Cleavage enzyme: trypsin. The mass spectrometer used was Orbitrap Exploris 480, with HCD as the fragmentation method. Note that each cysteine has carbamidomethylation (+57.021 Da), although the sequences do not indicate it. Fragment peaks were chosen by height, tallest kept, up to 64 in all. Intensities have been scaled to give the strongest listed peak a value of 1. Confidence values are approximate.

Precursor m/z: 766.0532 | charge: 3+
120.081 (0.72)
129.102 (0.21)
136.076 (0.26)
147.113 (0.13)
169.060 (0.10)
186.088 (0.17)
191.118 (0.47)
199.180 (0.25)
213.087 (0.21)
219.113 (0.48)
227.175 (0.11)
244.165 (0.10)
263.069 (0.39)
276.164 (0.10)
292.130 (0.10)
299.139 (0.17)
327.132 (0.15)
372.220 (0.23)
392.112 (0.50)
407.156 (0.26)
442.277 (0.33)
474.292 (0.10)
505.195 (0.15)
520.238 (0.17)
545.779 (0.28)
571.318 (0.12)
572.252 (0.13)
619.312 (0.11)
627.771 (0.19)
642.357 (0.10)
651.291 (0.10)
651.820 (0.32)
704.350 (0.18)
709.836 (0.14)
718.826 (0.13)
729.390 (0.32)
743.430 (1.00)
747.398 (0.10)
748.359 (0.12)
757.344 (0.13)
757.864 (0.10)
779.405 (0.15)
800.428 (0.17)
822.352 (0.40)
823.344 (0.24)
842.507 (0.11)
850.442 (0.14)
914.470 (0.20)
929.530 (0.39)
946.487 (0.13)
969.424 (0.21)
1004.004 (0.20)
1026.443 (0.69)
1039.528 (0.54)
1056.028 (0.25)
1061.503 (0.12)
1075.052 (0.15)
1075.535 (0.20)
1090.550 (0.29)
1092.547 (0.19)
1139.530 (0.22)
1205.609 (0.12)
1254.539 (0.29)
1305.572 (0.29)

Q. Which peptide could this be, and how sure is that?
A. FAADYERESGQISVPEIKEK
Confidence: 99%

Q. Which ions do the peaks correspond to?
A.
120.081  Imm-F
129.102  y1-H2O
136.076  Imm-Y
147.113  y1
191.118  a2
219.113  b2
372.220  y6++
627.771  b11++
718.826  b13-H2O++
743.430  y6
800.428  y14++
842.507  y7
929.530  y8
946.487  y16++
1004.004  y17++
1039.528  y18++
1075.052  y19++
1075.535  b19++
1254.539  b11
Further peaks fit a co-eluting peptide: ILDEM[Oxidation]NASAEPVRA (2+, m/z 766.38): b2 227.175, y4 442.277, y5 571.318, y6 642.357, y7 729.390, y9 914.470, y10 1061.503, y12 1305.572